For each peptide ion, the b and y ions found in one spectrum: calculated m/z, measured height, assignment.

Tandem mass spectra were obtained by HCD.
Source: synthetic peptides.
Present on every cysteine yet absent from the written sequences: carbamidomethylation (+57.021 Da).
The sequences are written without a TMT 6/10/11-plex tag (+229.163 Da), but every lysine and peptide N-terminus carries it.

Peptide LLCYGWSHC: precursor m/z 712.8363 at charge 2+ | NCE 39
(179.048, 0.21) = y1+, (316.107, 0.66) = y2+, (343.254, 0.50) = b1+, (403.139, 0.21) = y3+, (456.338, 0.44) = b2+,
(589.219, 0.03) = y4+, (616.369, 0.62) = b3+, (646.240, 0.05) = y5+, (779.432, 0.35) = b4+, (809.304, 0.03) = y6+,
(836.454, 1.00) = b5+, (969.334, 0.01) = y7+, (1022.533, 0.27) = b6+, (1109.565, 0.25) = b7+

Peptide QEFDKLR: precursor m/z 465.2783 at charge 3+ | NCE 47
(120.081, 0.51) = imm. F, (175.119, 1.00) = y1+, (288.203, 0.12) = y2+, (323.234, 0.23) = y3++, (358.229, 0.48) = b1+,
(380.748, 0.02) = y4++, (454.282, 0.04) = y5++, (487.271, 0.35) = b2+, (518.803, 0.02) = y6++, (553.816, 0.03) = b5++,
(634.340, 0.06) = b3+, (645.461, 0.02) = y3+, (749.367, 0.22) = b4+, (1036.599, 0.02) = y6+

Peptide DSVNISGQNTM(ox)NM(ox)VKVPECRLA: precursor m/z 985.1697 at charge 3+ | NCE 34
(345.197, 0.45) = b1+, (359.240, 0.06) = y3+, (432.229, 0.33) = b2+, (519.271, 0.52) = y4+, (531.298, 0.32) = b3+,
(601.350, 0.12) = y8++, (645.341, 0.65) = b4+, (648.313, 0.03) = y5+, (650.884, 0.11) = y9++, (724.402, 0.03) = y10++,
(745.366, 1.00) = y6+, (758.425, 0.44) = b5+, (781.423, 0.03) = y11++, (844.435, 0.27) = y7+, (845.457, 0.32) = b6+,
(902.478, 0.14) = b7+, (905.465, 0.03) = y13++, (1030.537, 0.20) = b8+, (1055.026, 0.02) = y16++, (1055.537, 0.05) = b15++,
(1105.072, 0.03) = b16++, (1144.580, 0.09) = b9+, (1201.693, 0.14) = y8+, (1245.627, 0.06) = b10+, (1300.761, 0.06) = y9+

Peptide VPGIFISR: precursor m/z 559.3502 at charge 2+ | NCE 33
(175.119, 0.31) = y1+, (262.151, 0.01) = y2+, (329.239, 0.77) = b1+, (375.235, 0.02) = y3+, (395.235, 0.02) = y7++,
(483.313, 0.03) = b3+, (522.303, 0.02) = y4+, (596.397, 0.14) = b4+, (635.388, 0.01) = y5+, (692.409, 0.03) = y6+,
(743.465, 0.18) = b5+, (789.462, 1.00) = y7+, (856.549, 0.06) = b6+, (943.581, 0.06) = b7+

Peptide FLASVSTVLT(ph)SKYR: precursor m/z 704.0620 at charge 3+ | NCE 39
(175.119, 0.83) = y1+, (338.182, 0.12) = y2+, (348.224, 0.13) = y3++, (377.239, 0.82) = b1+, (391.740, 0.94) = y4++,
(490.323, 0.57) = b2+, (561.360, 0.52) = b3+, (648.392, 1.00) = b4+, (747.460, 0.44) = b5+, (782.472, 0.17) = y4+,
(834.492, 0.27) = b6+, (935.540, 0.26) = b7+, (1034.608, 0.12) = b8+

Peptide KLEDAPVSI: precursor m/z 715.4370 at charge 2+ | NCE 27
(219.134, 0.08) = y2+, (415.255, 0.17) = y4+, (472.794, 0.67) = b4++, (486.292, 0.09) = y5+, (508.313, 0.29) = b5++,
(556.839, 0.25) = b6++, (587.428, 0.03) = b1+, (606.374, 1.00) = b7++, (649.890, 0.51) = b8++, (700.512, 0.01) = b2+,
(829.555, 0.01) = b3+, (944.582, 0.09) = b4+, (1015.619, 0.12) = b5+, (1211.740, 0.03) = b7+

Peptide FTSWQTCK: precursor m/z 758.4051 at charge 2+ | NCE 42
(376.276, 0.55) = y1+, (377.239, 1.00) = b1+, (478.286, 0.56) = b2+, (536.306, 0.56) = y2+, (565.318, 0.77) = b3+,
(637.354, 0.61) = y3+, (751.398, 0.27) = b4+, (765.413, 0.26) = y4+, (879.456, 0.27) = b5+, (951.492, 0.10) = y5+,
(980.504, 0.06) = b6+, (1038.524, 0.11) = y6+, (1139.572, 0.10) = y7+

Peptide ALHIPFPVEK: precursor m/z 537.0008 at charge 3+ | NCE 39
(276.179, 0.33) = b3++, (301.207, 0.12) = b1+, (332.721, 0.13) = b4++, (351.223, 0.37) = y4++, (376.276, 0.21) = y1+,
(381.247, 0.05) = b5++, (414.291, 0.47) = b2+, (424.758, 0.04) = y5++, (454.781, 0.03) = b6++, (473.284, 0.01) = y6++,
(505.318, 0.46) = y2+, (551.350, 1.00) = b3+, (604.387, 0.24) = y3+, (664.434, 0.31) = b4+, (701.440, 0.76) = y4+,
(848.508, 0.08) = y5+, (908.556, 0.02) = b6+, (945.561, 0.09) = y6+

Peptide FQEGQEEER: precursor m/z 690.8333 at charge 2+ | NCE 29
(175.119, 0.53) = y1+, (304.162, 0.91) = y2+, (377.239, 0.26) = b1+, (433.204, 0.18) = y3+, (505.297, 0.18) = b2+,
(634.340, 0.38) = b3+, (747.327, 0.38) = y6+, (819.420, 0.22) = b5+, (876.369, 0.15) = y7+, (948.462, 0.41) = b6+,
(1004.428, 0.28) = y8+, (1077.505, 1.00) = b7+, (1206.548, 0.47) = b8+